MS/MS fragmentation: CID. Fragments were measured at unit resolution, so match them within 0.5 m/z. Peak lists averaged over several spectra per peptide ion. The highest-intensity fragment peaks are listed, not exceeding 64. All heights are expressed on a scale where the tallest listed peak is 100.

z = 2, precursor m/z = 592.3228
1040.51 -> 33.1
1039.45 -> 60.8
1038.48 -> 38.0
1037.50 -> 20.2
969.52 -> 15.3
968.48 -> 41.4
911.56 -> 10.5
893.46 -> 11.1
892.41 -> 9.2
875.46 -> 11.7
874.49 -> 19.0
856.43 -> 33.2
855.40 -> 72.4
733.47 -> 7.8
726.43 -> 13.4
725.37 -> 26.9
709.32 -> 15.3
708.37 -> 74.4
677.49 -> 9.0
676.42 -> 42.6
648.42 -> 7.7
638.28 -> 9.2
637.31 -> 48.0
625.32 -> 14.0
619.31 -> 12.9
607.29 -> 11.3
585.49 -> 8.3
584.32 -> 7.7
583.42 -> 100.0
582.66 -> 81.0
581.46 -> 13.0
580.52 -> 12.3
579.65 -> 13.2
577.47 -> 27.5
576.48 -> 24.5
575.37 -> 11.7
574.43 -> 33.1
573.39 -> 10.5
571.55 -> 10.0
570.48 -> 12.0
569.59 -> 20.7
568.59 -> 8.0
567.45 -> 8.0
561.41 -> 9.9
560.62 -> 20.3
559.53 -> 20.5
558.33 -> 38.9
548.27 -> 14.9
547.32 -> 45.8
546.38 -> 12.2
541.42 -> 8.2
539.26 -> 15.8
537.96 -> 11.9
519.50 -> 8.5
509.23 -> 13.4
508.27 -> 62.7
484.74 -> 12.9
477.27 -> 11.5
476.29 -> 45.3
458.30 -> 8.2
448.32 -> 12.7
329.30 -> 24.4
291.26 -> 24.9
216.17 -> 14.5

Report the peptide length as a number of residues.
Residues: 8.

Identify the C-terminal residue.
It is lysine (K).

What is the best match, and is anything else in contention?
[iTRAQ4plex]-AIFAEGC[Carbamidomethyl]K[iTRAQ4plex]
Conf.: 0.99

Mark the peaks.
216.17 = b1, 291.26 = y1, 329.30 = b2, 448.32 = a3, 458.30 = b3-H2O, 476.29 = b3, 477.27 = b3 isotope, 484.74 = y7²⁺, 508.27 = y3, 509.23 = y3 isotope, 547.32 = b4, 548.27 = b4 isotope, 583.42 = precursor-H2O²⁺, 619.31 = y4-H2O, 637.31 = y4, 638.28 = y4 isotope, 648.42 = a5, 676.42 = b5, 677.49 = b5 isotope, 708.37 = y5, 709.32 = y5 isotope, 733.47 = b6, 855.40 = y6, 856.43 = y6 isotope, 893.46 = b7, 968.48 = y7, 969.52 = y7 isotope

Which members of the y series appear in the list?
y1, y3, y4, y5, y6 and y7.

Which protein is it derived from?
Chaperonin CPN60, mitochondrial (CPN60, P29197), residues 128 to 135.